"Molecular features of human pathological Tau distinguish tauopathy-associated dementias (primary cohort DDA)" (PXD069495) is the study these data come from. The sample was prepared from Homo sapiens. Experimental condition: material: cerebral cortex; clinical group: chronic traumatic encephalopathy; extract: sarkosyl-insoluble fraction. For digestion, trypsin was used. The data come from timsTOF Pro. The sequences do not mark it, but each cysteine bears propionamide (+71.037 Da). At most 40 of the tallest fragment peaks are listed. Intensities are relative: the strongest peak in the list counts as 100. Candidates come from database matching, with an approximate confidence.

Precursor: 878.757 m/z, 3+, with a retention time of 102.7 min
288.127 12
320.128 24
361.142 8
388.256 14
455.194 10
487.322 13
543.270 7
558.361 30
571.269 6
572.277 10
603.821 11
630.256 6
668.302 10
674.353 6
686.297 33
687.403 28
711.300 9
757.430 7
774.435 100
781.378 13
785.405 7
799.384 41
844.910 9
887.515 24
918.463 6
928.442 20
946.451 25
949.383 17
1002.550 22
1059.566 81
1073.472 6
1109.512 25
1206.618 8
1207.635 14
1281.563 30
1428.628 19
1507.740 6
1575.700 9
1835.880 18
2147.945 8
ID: ASDSPIDLFYGDFFGDISEAVIQK - high
Molecular formula: C121H176N26O40
Calculated monoisotopic mass: 2633.2537 Da
Matched intensity: 78%
Backbone bonds with an ion: 15 of 23
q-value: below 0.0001
Protein: Guanine deaminase (GDA, Q9Y2T3)
Organism: Homo sapiens
Measured neutral mass: 2633.249 Da
Order not fixed by the main ion series: A1-I6, G11-D12, I22-K24
Labelled peaks: 388.256 y3; 487.322 y4; 558.361 y5; 571.269 b6; 603.821 y11++; 686.297 b7; 687.403 y6; 774.435 y7; 781.378 b8-H2O; 799.384 b8; 844.910 y15++; 887.515 y8; 928.442 b9-H2O; 946.451 b9; 1002.550 y9; 1059.566 y10; 1109.512 b10; 1281.563 b12; 1428.628 b13; 1507.740 y14-H2O; 1575.700 b14; 1835.880 y16; 2147.945 b20